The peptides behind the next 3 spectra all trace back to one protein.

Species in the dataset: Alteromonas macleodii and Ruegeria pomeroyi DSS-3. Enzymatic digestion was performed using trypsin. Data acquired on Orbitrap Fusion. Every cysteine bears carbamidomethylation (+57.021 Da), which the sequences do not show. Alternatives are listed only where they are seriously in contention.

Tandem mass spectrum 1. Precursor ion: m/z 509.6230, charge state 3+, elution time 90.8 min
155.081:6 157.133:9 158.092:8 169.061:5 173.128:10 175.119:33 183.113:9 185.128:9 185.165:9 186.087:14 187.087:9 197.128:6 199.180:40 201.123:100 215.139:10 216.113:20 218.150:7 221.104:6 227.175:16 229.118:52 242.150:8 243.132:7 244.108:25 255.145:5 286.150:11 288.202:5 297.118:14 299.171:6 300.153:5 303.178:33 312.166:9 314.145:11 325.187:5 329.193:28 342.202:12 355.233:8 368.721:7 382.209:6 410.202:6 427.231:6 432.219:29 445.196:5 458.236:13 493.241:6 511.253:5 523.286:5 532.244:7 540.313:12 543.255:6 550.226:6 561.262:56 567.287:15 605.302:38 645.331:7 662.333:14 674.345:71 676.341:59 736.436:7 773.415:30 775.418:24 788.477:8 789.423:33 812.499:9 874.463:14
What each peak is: y1 at 175.119, y2 at 303.178, y3 at 432.219, y4 at 561.262, y5 at 674.345, y6 at 773.415, y7 at 874.463, b2 at 227.175, b3 at 355.233, b5 at 540.313, y1-NH3 at 158.092, y2-NH3 at 286.150, y4-H2O at 543.255, b5-NH3 at 523.286, b7-H2O at 736.436, a2 at 199.180, int LQG at 299.171, int QGQ at 314.145, int VLE at 342.202, int LQGQ at 427.231
Best match: LLQGQLTVLEEQR
Confidence in the match: secure

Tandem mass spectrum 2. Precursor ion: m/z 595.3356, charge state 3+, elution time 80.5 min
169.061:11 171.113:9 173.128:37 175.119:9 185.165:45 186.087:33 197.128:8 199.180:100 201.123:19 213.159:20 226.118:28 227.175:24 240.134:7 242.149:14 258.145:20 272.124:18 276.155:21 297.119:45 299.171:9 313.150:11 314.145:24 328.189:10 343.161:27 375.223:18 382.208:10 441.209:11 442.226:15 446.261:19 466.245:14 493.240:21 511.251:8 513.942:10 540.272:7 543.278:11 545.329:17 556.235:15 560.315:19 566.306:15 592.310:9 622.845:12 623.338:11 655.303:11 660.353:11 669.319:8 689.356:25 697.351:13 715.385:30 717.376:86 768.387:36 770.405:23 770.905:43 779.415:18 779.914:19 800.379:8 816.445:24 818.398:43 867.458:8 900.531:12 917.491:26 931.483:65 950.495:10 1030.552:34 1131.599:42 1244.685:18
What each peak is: y2 at 276.155, y4 at 560.315, y5 at 689.356, y6 at 818.398, y7 at 931.483, y7^2 at 466.245, y8 at 1030.552, y9 at 1131.599, y9^2 at 566.306, y10 at 1244.685, y10^2 at 622.845, y12^2 at 715.385, y13^2 at 779.415, b2 at 227.175, y2-H2O at 258.145, y13-H2O^2 at 770.405, y13-NH3^2 at 770.905, a2 at 199.180, int TV-CO at 173.128, int QG at 186.087, int TV at 201.123, int LQ at 242.149, int LQG at 299.171, int QGQ at 314.145, y13^2 13C at 779.914
Best match: LLQGQLTVLEEQREK
Confidence in the match: secure
Probable second peptide in the scan: LVDPQSGAVTVGDVAVEK (3+, m/z 595.32): b2 at 213.159, b3 at 328.189, y3 at 375.223, y4 at 446.261, y5 at 545.329, y6 at 660.353, b7 at 697.351, y7 at 717.376, b8 at 768.387, y8 at 816.445, b9 at 867.458, y9 at 917.491

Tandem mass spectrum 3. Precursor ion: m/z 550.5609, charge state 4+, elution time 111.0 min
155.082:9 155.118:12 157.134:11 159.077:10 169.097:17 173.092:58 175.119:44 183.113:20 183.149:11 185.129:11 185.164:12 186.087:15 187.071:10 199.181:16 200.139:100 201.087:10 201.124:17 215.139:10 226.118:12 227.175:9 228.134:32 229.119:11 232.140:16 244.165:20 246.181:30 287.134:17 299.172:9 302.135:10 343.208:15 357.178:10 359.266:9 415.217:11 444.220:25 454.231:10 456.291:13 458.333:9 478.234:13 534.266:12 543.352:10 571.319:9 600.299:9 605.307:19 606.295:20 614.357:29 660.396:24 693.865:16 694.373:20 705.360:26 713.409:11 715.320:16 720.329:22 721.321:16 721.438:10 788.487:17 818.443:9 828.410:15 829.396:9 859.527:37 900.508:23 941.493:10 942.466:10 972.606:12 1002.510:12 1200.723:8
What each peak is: y2 at 246.181, y3 at 359.266, y4 at 458.333, y6 at 660.396, y7 at 788.487, y8 at 859.527, y9 at 972.606, y10^2 at 543.352, y11 at 1200.723, y13^2 at 721.438, y16^2 at 900.508, b2 at 173.092, b3 at 287.134, b2-H2O at 155.082, b11-H2O^2 at 605.307, int ANI at 299.172, int SDV at 302.135, int LQD at 357.178, int SDVI at 415.217
Best match: TANIDDKLQDLIAKSDVIVK
Confidence in the match: secure

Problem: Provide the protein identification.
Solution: Uncharacterized protein (SPO3325, Q5LN87, Ruegeria pomeroyi).

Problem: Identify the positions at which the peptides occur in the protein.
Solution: TANIDDKLQDLIAKSDVIVK (115-134), LLQGQLTVLEEQR (135-147), LLQGQLTVLEEQREK (135-149).

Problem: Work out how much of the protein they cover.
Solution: 10%, that is 35 of 359 residues.